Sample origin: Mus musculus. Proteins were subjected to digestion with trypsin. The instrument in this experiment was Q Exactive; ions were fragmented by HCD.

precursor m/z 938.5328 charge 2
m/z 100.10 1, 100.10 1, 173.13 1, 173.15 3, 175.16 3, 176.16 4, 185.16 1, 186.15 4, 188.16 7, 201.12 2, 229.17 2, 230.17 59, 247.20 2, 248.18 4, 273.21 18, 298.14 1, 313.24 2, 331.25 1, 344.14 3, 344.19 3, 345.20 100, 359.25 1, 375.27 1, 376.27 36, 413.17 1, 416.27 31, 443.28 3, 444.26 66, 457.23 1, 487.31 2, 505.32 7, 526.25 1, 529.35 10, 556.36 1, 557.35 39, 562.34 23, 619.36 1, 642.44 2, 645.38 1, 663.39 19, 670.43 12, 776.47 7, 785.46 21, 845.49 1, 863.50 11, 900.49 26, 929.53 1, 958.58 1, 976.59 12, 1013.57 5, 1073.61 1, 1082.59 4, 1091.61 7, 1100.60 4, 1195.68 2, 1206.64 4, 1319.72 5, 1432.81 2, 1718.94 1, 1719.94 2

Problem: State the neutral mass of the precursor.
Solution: Evaluating 2 × (m/z − 1.00728) gives 1875.051 Da.

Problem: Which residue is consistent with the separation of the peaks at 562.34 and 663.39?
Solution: A gap of 101.05 fits threonine (T), residue mass 101.05.

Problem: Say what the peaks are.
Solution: y1 (376.27), y2 (505.32), y3 (562.34), y4 (663.39), y5 (776.47), y6 (863.50), y7 (976.59), y8 (1091.61), y9 (1206.64), y10 (1319.72), y11 (1432.81), b1 (345.20), b2 (444.26), b3 (557.35), b4 (670.43), b5 (785.46), b6 (900.49), b7 (1013.57), b8 (1100.60), y1-NH3 (359.25), y2-H2O (487.31), y4-H2O (645.38), y6-H2O (845.49), y7-H2O (958.58), y8-H2O (1073.61), b8-H2O (1082.59), b9-H2O (1195.68), a2 (416.27), a3 (529.35), a4 (642.44), prec-H2O++ (929.53), int LS-CO (173.13), int LS (201.12), int LDD (344.14), int ILDD (457.23), intact tag (230.17)

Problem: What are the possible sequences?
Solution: [+229.1629]-DVILDDLSLTGEK[+229.1629], secure

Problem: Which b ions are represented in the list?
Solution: b1, b2, b3, b4, b5, b6, b7 and b8.

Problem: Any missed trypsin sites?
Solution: There are none.